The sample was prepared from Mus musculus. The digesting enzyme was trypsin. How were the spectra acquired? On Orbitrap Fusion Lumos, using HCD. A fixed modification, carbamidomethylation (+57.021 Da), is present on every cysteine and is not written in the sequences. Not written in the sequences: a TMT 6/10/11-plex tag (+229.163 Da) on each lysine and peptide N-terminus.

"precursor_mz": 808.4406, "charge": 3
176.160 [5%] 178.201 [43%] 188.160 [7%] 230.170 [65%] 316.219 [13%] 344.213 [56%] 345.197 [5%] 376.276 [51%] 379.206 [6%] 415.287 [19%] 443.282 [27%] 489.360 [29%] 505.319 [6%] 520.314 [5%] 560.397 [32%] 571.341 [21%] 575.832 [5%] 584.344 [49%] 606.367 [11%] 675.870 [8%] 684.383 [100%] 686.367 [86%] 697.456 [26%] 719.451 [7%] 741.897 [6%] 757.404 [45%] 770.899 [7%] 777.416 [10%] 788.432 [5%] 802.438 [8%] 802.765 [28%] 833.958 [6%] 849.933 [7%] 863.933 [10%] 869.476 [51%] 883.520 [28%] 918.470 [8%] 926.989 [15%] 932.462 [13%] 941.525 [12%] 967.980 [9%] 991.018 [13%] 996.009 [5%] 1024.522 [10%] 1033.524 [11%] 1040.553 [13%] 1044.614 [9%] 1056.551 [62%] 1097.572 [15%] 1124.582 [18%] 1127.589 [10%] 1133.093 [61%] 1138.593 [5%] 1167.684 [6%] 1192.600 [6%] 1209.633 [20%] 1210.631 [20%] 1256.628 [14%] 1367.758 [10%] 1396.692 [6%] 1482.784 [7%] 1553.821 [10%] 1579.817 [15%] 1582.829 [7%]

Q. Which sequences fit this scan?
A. NVQDAIADAEQRGEHALK [high]

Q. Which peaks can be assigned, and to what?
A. 230.170: tag ion, 316.219: a1, 344.213: b1, 376.276: y1, 415.287: a2, 443.282: b2, 489.360: y2, 520.314: y7(2+), 560.397: y3, 571.341: b3, 575.832: y8-17(2+), 584.344: y8(2+), 675.870: y10-17(2+), 684.383: y10(2+), 686.367: b4, 697.456: y4, 741.897: y11(2+), 757.404: b5, 770.899: b12(2+), 777.416: y12(2+), 802.438: parent-18(3+), 802.765: parent-17(3+), 833.958: y13(2+), 863.933: b14(2+), 869.476: y14(2+), 883.520: y6, 918.470: y15-17(2+), 926.989: y15(2+), 932.462: b15(2+), 941.525: b7, 967.980: b16(2+), 991.018: y16(2+), 1024.522: b17(2+), 1040.553: y17(2+), 1056.551: b8, 1127.589: b9, 1167.684: y8, 1256.628: b10, 1367.758: y10, 1482.784: y11, 1553.821: y12, 1579.817: b13-18

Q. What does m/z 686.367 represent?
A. The peak at m/z 686.367 is the ion b4, which here means the first 4 residues (NVQD), charge 1+.